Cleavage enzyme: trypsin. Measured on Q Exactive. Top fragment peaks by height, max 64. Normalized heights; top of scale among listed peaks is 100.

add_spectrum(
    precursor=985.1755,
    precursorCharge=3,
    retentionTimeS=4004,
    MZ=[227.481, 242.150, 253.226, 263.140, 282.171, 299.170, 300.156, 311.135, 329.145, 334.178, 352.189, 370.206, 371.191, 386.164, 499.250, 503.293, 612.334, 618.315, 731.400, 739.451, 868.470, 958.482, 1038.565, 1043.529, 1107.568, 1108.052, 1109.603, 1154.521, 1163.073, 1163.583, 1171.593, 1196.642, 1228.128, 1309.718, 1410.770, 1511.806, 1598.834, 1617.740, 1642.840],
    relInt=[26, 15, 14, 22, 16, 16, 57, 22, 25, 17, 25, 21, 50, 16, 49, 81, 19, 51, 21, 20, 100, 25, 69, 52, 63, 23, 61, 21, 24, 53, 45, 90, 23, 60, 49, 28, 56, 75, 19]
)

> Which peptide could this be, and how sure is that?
{"GIEAQLQGAAVDAMSTTLSAGIHIDAGTVR": "near certain"}

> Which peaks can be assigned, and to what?
y5	503.293
y6	618.315
y7	731.400
y8	868.470
y11	1109.603
y12	1196.642
y13	1309.718
y14	1410.770
y15	1511.806
y16	1598.834
y19++	958.482
y21++	1043.529
y23++	1107.568
y24++	1171.593
y25++	1228.128
b3	300.156
b4	371.191
b5	499.250
b6	612.334
b11	1038.565
y24-NH3++	1163.073
int QL	242.150
int LQG	299.170
int EAQ-H2O	311.135
int EAQ	329.145
int QLQ	370.206
y24-NH3++ iso1	1163.583

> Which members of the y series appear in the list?
y5, y6, y7, y8, y11, y12, y13, y14, y15, y16, y19, y21, y23, y24 and y25.

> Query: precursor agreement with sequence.
The error is +2.4 ppm, given a calculated m/z of 985.1731.

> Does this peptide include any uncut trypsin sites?
Missed sites: 0.

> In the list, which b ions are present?
b3, b4, b5, b6 and b11.